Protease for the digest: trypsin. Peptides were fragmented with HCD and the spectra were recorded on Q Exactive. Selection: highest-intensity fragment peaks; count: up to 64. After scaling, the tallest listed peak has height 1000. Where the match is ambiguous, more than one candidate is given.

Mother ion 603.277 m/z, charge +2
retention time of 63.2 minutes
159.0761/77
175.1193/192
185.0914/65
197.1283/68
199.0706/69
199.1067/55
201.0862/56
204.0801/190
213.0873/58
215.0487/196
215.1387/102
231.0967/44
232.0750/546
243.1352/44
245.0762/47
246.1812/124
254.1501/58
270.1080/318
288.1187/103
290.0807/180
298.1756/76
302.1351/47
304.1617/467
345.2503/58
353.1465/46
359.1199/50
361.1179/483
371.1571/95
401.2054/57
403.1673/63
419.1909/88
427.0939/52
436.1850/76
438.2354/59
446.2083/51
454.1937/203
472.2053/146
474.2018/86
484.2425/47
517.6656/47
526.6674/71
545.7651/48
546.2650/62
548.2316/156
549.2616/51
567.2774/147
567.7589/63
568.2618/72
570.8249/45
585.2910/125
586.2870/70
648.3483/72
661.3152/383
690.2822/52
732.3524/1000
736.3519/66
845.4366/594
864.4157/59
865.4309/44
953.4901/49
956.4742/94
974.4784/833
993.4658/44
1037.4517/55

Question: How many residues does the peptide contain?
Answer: Peptide length = 10 residues.

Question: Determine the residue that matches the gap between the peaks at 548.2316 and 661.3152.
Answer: Delta = 113.0836; match: leucine or isoleucine (L/I) (residue mass 113.0841).

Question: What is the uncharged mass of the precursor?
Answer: By the relation M = (m/z − 1.00728) × 2, M is 1204.539 Da.

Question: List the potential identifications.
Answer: AC(+57.02)EIALEDER [confident]

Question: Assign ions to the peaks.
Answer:
y1: 175.1193
y2: 304.1617
y3: 419.1909
y4: 548.2316
y5: 661.3152
y6: 732.3524
y7: 845.4366
y8: 974.4784
y9++: 567.7589
b2: 232.0750
b3: 361.1179
b4: 474.2018
y8-H2O: 956.4742
a2: 204.0801
a4: 446.2083
internal EI-CO: 215.1387
internal EI: 243.1352
internal ED: 245.0762
internal C(+57.02)E: 290.0807
internal C(+57.02)EI: 403.1673
y9++ M+1: 568.2618